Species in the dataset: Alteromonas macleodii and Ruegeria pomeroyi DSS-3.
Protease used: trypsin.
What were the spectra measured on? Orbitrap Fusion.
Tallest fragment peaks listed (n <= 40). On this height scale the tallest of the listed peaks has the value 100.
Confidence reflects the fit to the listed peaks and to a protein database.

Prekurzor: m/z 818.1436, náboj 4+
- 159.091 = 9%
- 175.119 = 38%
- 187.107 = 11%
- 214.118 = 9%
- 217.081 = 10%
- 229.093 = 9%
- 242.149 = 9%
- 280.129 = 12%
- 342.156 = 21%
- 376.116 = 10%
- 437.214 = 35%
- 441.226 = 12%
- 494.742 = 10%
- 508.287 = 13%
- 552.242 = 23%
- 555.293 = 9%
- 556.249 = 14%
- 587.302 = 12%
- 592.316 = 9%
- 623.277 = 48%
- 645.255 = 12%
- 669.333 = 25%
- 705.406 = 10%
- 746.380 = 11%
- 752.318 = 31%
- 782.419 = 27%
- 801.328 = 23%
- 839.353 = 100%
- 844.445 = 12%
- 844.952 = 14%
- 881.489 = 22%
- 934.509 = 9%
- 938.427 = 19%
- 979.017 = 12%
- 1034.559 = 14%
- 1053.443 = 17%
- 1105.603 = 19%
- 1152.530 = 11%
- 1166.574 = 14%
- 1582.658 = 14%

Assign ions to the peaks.
175.119 is y1 +R, 437.214 is y3 +FD, 552.242 is y4 +D, 623.277 is y5 +A, 752.318 is y6 +E, 839.353 is y7 +S, 938.427 is y8 +V, 1053.443 is y9 +D, 1582.658 is y14, 342.156 is b3 +FGH, 441.226 is b4 +V, 556.249 is b5 +D, 669.333 is b6 +I, 782.419 is b7 +L, 881.489 is b8 +V, 555.293 is b10++ +NN, 844.445 is b16++, 979.017 is b19++ +PTA, 1166.574 is b22++ +MED, 187.107 is int. VS, 214.118 is int. VN, 217.081 is int. SE, 229.093 is int. NN, 376.116 is int. MED, 645.255 is int. PTAMED, 844.952 is b16++ isotope

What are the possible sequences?
#1 FGHVDILVNNAGVTHLPTAMEDVSEADFDR (very high, 99%)

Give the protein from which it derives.
Oxidoreductase, short chain dehydrogenase/reductase family (SPO0128, Q5LWS2, Ruegeria pomeroyi), residues 80 to 109.

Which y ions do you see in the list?
y1, y3, y4, y5, y6, y7, y8, y9 and y14.

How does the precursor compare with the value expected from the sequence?
Against the calculated m/z of 818.1437, the error is -0.2 ppm.

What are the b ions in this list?
b3, b4, b5, b6, b7, b8, b10, b16, b19 and b22.